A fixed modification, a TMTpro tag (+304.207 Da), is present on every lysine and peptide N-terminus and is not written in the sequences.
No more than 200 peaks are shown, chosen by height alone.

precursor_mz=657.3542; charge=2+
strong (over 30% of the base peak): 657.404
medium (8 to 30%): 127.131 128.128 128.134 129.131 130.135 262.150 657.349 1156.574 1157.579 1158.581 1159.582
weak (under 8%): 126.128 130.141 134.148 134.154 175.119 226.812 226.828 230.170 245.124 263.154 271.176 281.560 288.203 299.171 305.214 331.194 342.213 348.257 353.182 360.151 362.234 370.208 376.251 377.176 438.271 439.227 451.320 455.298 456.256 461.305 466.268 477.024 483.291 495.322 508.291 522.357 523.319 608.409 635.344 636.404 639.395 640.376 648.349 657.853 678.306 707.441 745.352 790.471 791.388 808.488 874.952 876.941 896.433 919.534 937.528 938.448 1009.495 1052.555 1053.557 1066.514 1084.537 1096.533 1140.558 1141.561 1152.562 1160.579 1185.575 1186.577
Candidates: {"AFIATEDSR": 0.99}
Mass error: -0.7 ppm | Backbone bonds with an ion: 8 of 8
Ions assigned: 175.12: y1; 262.15: y2; 377.18: y3; 678.31: y6; 791.39: y7; 938.45: y8; 376.25: b1; 523.32: b2; 636.40: b3; 707.44: b4; 808.49: b5; 937.53: b6; 1052.56: b7; 245.12: y2-NH3; 360.15: y3-NH3; 790.47: b5-H2O; 348.26: a1; 495.32: a2; 608.41: a3; 648.35: precursor-H2O++; 657.35: precursor++; 305.21: cleaved tag; 126.13: tag reporter; 127.13: tag reporter; 128.13: tag reporter; 128.13: tag reporter; 129.13: tag reporter; 130.14: tag reporter; 130.14: tag reporter; 134.15: tag reporter; 134.15: tag reporter; 263.15: y2 isotope; 657.85: precursor++ isotope; 1053.56: b7 isotope

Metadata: Peptides were produced with trypsin as the protease. Spectra from Orbitrap Fusion Lumos.